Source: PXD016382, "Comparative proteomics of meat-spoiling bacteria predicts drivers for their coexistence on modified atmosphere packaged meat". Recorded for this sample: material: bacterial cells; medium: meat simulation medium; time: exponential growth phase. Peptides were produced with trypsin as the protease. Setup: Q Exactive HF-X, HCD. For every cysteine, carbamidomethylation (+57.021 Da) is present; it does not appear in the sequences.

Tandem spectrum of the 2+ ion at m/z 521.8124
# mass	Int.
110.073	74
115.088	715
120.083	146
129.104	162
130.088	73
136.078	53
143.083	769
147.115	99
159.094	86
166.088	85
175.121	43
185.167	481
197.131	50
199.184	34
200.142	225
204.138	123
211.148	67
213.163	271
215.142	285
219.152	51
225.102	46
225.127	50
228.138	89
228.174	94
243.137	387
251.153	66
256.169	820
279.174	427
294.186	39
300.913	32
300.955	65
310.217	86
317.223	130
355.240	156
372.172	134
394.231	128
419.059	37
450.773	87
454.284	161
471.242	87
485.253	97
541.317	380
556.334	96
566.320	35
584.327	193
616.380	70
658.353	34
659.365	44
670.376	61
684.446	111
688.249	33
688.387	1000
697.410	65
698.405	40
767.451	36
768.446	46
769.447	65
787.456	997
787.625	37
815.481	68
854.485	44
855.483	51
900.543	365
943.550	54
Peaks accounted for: 110.07 -> imm(H), 115.09 -> a1, 120.08 -> imm(F), 129.10 -> y1-H2O, 130.09 -> y1-NH3, 143.08 -> b1, 147.12 -> y1, 185.17 -> internal IV-CO, 204.14 -> y2, 213.16 -> internal IV, 225.10 -> internal SH, 228.17 -> a2, 251.15 -> internal HL, 256.17 -> b2, 317.22 -> y3, 355.24 -> b3, 372.17 -> internal FSH, 394.23 -> y7 2+, 450.77 -> y8 2+, 454.28 -> y4, 471.24 -> internal VFSH, 541.32 -> y5, 670.38 -> y6-H2O, 688.39 -> y6, 769.45 -> y7-H2O, 787.46 -> y7, 900.54 -> y8
Candidates, best first:
  [+43.0058]-VIVFSHLGK: 85%
  another sequence or form: 15%
PTMs: carbamylation on the N-terminus
Elemental formula: C49H79N13O12
Theoretical neutral mass: 1041.5971 Da
Mass error: +12.6 ppm
Explained intensity: 70%
Observed mass: 1041.610 Da